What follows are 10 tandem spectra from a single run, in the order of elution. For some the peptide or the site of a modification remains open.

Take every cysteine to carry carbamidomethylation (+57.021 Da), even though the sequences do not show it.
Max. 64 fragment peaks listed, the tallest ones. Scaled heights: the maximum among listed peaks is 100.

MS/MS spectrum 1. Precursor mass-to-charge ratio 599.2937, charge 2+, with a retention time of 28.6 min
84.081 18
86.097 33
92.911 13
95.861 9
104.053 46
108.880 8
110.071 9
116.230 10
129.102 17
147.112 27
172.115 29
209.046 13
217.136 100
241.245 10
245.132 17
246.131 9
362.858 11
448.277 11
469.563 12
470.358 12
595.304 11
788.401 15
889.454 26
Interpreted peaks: 147.112 = y1, 448.277 = y4, 595.304 = y5, 245.132 = b2, 129.102 = y1-H2O, 217.136 = a2, 84.081 = imm(K-NH3), 86.097 = imm(L/I), 104.053 = imm(M)
Suggested sequence: MLTEQM(ox)TSLK, 0.90
Molecular formula: C49H88N12O18S2 | Theoretical neutral mass: 1196.5781 Da | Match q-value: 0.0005 | Protein: ATP-dependent zinc metalloprotease FtsH (ftsH, A0A0K2GB75) | Organism: Nitrospira moscoviensis

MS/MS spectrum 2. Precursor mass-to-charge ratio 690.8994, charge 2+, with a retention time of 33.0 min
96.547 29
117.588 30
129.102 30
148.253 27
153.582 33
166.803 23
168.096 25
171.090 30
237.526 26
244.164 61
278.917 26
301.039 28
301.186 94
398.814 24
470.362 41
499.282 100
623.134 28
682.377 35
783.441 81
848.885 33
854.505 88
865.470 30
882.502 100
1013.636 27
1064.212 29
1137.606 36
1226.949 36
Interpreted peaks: 244.164 = y2, 301.186 = y3, 499.282 = y5, 783.441 = b7, 882.502 = b8, 129.102 = y1-H2O, 865.470 = b8-NH3, 682.377 = prec-NH3 2+
Suggested sequence: RTNVQLAVPTGPK, 0.90
Molecular formula: C60H105N19O18 | Theoretical neutral mass: 1379.7885 Da | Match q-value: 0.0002 | Protein: Diaminopimelate epimerase (dapF, A0A0K2G7Y1) | Organism: Nitrospira moscoviensis

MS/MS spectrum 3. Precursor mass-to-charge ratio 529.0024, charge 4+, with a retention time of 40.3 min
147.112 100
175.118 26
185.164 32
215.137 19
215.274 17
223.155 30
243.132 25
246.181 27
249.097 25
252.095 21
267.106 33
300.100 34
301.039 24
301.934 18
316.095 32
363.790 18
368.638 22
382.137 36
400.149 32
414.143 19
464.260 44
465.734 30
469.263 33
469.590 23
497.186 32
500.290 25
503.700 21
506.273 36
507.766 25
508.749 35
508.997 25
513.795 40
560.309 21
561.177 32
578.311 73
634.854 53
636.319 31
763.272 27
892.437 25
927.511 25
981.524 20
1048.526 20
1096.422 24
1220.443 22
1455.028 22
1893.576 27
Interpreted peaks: 147.112 = y1, 246.181 = y2, 927.511 = y8, 464.260 = y8 2+, 513.795 = y9 2+, 578.311 = y10 2+, 634.854 = y11 2+, 469.263 = y12 3+, 560.309 = y5-NH3, 316.095 = b3-NH3, 561.177 = b5-H2O, 414.143 = b7-H2O 2+, 382.137 = int DEH
Suggested sequence: QGM(ox)MDEHIEVGHRFPSVK, 0.50; or QGMM(ox)DEHIEVGHRFPSVK, 0.40
Protein: Chlorite dismutase (cld2, A0A0K2GDB5) | Organism: Nitrospira moscoviensis

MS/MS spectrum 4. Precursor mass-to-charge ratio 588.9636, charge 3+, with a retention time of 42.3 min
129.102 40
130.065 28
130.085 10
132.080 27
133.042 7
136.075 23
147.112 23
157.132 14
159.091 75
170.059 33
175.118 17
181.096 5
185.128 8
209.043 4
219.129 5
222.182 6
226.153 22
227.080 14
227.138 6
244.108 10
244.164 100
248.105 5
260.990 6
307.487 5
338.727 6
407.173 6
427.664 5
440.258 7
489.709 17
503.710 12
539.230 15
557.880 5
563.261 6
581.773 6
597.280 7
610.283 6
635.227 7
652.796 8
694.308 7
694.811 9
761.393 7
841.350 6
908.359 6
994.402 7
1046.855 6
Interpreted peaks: 147.112 = y1, 244.164 = y2, 440.258 = y8 2+, 761.393 = y13 2+, 244.108 = b2, 407.173 = b3, 129.102 = y1-H2O, 130.085 = y1-NH3, 226.153 = y2-H2O, 227.138 = y2-NH3, 503.710 = b8-NH3 2+, 539.230 = b9-NH3 2+, 652.796 = b11-NH3 2+, 157.132 = int AI-CO, 185.128 = int AI, 136.075 = imm(Y), 159.091 = imm(W)
Suggested sequence: WGYQVDHHAINTVPK, 0.90
Molecular formula: C81H117N23O22 | Theoretical neutral mass: 1763.8744 Da | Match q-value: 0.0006

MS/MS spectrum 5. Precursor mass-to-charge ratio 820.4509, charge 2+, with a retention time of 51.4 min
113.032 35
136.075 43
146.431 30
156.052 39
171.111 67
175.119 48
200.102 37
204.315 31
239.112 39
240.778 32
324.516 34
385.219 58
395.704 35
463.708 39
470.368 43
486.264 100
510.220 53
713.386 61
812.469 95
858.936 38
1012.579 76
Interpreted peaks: 385.219 = y3, 486.264 = y4, 713.386 = y6, 812.469 = y7, 1012.579 = y9, 171.111 = b2, 200.102 = int AQ, 239.112 = int TH
Suggested sequence: VAQTDLSLVNITHTK, 0.90
Molecular formula: C71H122N20O24 | Theoretical neutral mass: 1638.8941 Da | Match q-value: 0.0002 | Protein: Putative thiol peroxidase (Modular protein) (NITMOv2_1093, A0A0K2G9J1) | Organism: Nitrospira moscoviensis

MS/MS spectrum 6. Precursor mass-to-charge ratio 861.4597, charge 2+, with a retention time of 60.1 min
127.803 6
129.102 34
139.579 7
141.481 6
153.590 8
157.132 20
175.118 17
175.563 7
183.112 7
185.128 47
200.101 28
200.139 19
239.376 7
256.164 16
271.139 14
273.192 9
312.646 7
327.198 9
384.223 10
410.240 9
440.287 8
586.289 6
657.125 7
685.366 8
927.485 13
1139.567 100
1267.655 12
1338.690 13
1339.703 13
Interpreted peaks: 175.118 = y1, 586.289 = y4, 685.366 = y5, 927.485 = y7, 1139.567 = y9, 1267.655 = y10, 1338.690 = y11, 185.128 = b2, 256.164 = b3, 384.223 = b4, 157.132 = a2, 200.101 = int AQ, 200.139 = int AK, 271.139 = int AQA, 1339.703 = y11 13C
Suggested sequence: ALAQAKPDELVTFYR, 0.99
Molecular formula: C79H124N20O23 | Theoretical neutral mass: 1720.9148 Da | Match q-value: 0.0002 | Protein: Lipoprotein (NITMOv2_2118, A0A0K2GC55) | Organism: Nitrospira moscoviensis

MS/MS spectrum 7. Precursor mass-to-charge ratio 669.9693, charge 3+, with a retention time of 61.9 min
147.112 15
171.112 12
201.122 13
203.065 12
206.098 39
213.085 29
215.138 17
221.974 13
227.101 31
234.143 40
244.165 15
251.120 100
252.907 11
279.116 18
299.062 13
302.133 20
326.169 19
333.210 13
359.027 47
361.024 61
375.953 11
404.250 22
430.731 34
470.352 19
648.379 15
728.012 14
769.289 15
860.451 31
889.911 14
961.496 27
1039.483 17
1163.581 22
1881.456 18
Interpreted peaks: 147.112 = y1, 234.143 = y2, 333.210 = y3, 404.250 = y4, 648.379 = y6, 860.451 = y8, 430.731 = y8 2+, 961.496 = y9, 279.116 = b2, 251.120 = a2, 326.169 = int PDL
Suggested sequence: MFACEHDGVTPDLMAVSK, 0.90
Molecular formula: C85H134N22O28S3 | Theoretical neutral mass: 2006.8900 Da | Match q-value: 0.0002 | Protein: Adenosylmethionine-8-amino-7-oxononanoate aminotransferase (bioA, A0A0K2GFS8) | Organism: Nitrospira moscoviensis

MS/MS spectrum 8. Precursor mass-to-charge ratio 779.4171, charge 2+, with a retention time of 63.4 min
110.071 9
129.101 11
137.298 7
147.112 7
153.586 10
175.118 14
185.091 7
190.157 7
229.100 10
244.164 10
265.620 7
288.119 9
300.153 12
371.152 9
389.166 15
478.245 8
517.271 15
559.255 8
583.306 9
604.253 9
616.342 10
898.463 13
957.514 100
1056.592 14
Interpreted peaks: 175.118 = y1, 517.271 = y5, 616.342 = y6, 957.514 = y9, 1056.592 = y10, 389.166 = b4, 185.091 = b2-H2O, 371.152 = b4-H2O, 583.306 = b6-H2O, 229.100 = int PM, 288.119 = int TGE, 300.153 = int GEI
Suggested sequence: TTGEIVPMIVPSSAR, 0.90
Molecular formula: C67H116N18O22S | Theoretical neutral mass: 1556.8232 Da | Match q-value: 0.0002 | Protein: TPM domain-containing protein (NITMOv2_4638, A0A0K2GJI0) | Organism: Nitrospira moscoviensis

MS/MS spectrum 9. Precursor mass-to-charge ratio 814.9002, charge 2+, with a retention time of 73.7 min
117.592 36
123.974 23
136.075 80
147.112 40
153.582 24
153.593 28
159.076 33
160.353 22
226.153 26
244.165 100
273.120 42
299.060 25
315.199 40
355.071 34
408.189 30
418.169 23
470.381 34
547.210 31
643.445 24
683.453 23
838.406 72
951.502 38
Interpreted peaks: 147.112 = y1, 244.165 = y2, 315.199 = y3, 838.406 = y8, 951.502 = y9, 159.076 = b2, 273.120 = b4, 226.153 = y2-H2O, 418.169 = b5-H2O, 547.210 = b6-H2O, 136.075 = imm(Y)
Suggested sequence: TGGGYELLGAMYTAPK, 0.90
Molecular formula: C73H113N17O23S | Theoretical neutral mass: 1627.7916 Da | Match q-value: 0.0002 | Protein: Lipoprotein (NITMOv2_1960, A0A0K2GCQ6) | Organism: Nitrospira moscoviensis

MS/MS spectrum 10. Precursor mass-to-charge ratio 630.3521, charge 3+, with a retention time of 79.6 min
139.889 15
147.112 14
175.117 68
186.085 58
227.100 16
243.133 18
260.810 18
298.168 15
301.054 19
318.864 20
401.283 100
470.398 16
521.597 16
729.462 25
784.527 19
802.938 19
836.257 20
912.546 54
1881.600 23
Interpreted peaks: 175.117 = y1, 912.546 = y8, 802.938 = y14 2+, 186.085 = b2
Suggested sequence: ANVLLVDDHPLVLDSLR, 0.90
Molecular formula: C84H141N23O26 | Theoretical neutral mass: 1888.0418 Da | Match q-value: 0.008 | Protein: Response regulator, LuxR family (NITMOv2_2539, A0A0K2GED7) | Organism: Nitrospira moscoviensis

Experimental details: The sample under study is from Nitrospira moscoviensis. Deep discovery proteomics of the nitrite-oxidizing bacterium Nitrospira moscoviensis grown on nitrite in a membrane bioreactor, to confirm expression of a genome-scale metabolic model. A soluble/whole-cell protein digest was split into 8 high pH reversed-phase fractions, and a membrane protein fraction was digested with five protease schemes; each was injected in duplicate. Digestion was done with trypsin. Analysis was carried out on Q Exactive.